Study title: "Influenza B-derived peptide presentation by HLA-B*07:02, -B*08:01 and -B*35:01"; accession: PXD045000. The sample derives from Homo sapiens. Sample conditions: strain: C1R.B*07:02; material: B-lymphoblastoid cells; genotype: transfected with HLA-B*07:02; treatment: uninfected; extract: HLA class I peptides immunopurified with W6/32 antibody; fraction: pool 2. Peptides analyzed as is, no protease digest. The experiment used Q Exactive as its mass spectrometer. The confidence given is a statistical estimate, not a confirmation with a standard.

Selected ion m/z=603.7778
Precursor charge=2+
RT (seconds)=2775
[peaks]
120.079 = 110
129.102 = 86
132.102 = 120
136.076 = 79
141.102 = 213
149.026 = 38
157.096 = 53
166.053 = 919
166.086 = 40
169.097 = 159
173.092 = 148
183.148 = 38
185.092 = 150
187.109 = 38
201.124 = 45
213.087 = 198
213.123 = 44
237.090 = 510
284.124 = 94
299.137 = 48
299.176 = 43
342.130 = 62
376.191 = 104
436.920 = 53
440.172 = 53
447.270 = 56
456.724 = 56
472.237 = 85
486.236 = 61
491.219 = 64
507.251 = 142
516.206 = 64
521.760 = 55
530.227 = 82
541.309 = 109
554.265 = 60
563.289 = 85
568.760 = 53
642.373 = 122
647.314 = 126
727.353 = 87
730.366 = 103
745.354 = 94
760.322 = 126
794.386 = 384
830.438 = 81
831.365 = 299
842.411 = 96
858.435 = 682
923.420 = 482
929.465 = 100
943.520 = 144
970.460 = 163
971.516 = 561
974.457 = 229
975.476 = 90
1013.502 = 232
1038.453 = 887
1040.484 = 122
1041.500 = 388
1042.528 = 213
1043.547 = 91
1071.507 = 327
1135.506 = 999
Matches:
#1 APDEFRDPLM(ox) - 0.99
Modified residues: oxidation on M10; Error: +2.0 ppm; Bond coverage: 8 of 9; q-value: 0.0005; From protein: Ubiquitin conjugation factor E4 B (UBE4B, O95155); Protein positions: 1228-1237; Organism: Homo sapiens; Residues whose order the peaks leave open: P8-L9
Fragment annotation: [(1135.506, "y9"), (166.053, "y1"), (1038.453, "y8"), (923.420, "y7"), (1041.500, "b9"), (794.386, "y6"), (1071.507, "y9-CH4SO"), (831.365, "b7"), (1013.502, "a9"), (974.457, "y8-CH4SO"), (141.102, "a2"), (213.087, "int. PD"), (169.097, "b2"), (185.092, "int. PD-CO"), (647.314, "y5"), (760.322, "int. PDEFRD"), (120.079, "imm F"), (376.191, "y3"), (284.124, "b3"), (491.219, "y4"), (342.130, "int. PDE")]